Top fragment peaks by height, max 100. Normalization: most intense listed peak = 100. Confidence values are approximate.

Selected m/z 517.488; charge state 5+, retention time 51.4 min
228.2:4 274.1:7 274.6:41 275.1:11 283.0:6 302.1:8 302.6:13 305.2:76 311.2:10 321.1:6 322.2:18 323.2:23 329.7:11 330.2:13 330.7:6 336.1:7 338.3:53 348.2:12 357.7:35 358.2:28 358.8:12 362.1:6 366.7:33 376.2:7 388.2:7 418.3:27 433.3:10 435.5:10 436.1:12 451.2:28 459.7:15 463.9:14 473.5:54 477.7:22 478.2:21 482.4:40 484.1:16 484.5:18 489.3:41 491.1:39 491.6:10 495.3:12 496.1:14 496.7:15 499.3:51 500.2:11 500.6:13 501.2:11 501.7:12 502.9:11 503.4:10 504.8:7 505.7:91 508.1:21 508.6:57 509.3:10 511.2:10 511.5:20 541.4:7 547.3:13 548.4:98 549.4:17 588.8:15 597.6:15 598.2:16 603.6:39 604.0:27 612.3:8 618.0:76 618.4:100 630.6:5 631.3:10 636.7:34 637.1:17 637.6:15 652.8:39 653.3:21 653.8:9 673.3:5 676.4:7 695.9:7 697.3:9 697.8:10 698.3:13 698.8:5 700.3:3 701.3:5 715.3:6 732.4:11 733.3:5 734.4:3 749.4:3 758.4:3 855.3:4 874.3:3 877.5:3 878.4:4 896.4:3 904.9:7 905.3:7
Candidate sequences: {"(tmtpro)-GANGQPALTTHDQNVVQPK(tmtpro)": "99%"}
Modified residues: a TMTpro tag on the N-terminus and a TMTpro tag on K19
Matched intensity: 15%
Backbone bonds with an ion: 8 of 18
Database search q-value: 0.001
Protein match: Cytochrome (KY5_6931, A0A291QJP6)
Position in protein: 675-693
Fragment annotation: 451.2: y1, 548.4: y2, 676.4: y3, 618.0: y14+++, 362.1: b1, 547.3: b3, 732.4: b5, 855.3: b14++, 904.9: b15++, 758.4: y4-NH3, 715.3: b5-NH3, 433.3: b2 or y1-H2O, 549.4: y2 M+1, 733.3: b5 M+1

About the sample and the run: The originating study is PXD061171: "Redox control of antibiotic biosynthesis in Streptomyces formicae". Sample source (organism): Streptomyces formicae. Sample details: material: whole-cell biomass; medium: SFM agar; time: 5 days growth. The peptides come from proteins digested with trypsin. The mass spectrometer used was Orbitrap Eclipse, with CID as the fragmentation method. MS2 resolution: low (0.5 m/z tolerance).